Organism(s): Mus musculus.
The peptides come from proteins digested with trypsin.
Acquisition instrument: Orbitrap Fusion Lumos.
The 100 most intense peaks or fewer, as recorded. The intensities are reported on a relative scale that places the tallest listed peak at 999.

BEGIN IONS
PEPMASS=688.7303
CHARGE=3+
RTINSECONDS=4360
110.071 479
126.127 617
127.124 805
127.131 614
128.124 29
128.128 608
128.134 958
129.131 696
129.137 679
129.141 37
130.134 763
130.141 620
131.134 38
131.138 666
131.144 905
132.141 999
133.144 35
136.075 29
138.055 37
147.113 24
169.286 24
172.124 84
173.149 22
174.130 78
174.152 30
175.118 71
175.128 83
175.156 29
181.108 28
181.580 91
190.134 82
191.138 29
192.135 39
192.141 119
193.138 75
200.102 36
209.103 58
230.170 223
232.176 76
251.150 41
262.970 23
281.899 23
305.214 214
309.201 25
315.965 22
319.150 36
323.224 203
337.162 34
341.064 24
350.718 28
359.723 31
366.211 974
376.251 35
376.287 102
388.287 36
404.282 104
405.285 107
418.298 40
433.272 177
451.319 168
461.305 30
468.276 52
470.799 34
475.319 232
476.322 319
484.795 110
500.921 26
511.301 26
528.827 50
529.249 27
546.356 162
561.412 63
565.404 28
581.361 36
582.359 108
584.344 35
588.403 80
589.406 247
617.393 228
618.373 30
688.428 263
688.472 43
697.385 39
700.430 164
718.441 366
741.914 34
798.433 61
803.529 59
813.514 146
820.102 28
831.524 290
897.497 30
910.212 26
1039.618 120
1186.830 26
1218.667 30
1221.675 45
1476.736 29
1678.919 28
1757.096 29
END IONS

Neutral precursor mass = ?
It comes to 2063.169 Da, via (m/z − 1.00728) × 3.

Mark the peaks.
{"451.319": "y1", "582.359": "y2", "697.385": "y3", "798.433": "y4", "897.497": "y5", "433.272": "b1", "546.356": "b2", "617.393": "b3", "718.441": "b4", "831.524": "b5", "484.795": "b6^2", "1039.618": "b7", "584.344": "b8^2", "741.914": "b11^2", "700.430": "b4-H2O", "813.514": "b5-H2O", "803.529": "a5", "337.162": "internal HAQ", "110.071": "immonium H", "305.214": "whole tag", "126.127": "reporter", "127.124": "reporter", "127.131": "reporter", "128.124": "reporter", "128.128": "reporter", "128.134": "reporter", "129.131": "reporter", "129.137": "reporter", "129.141": "reporter", "130.134": "reporter", "130.141": "reporter", "131.134": "reporter", "131.138": "reporter", "131.144": "reporter", "132.141": "reporter", "133.144": "reporter"}

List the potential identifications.
(tmtpro)-QIATLHAQVTDMK(tmtpro) (confident)

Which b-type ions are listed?
b1, b2, b3, b4, b5, b6, b7, b8 and b11.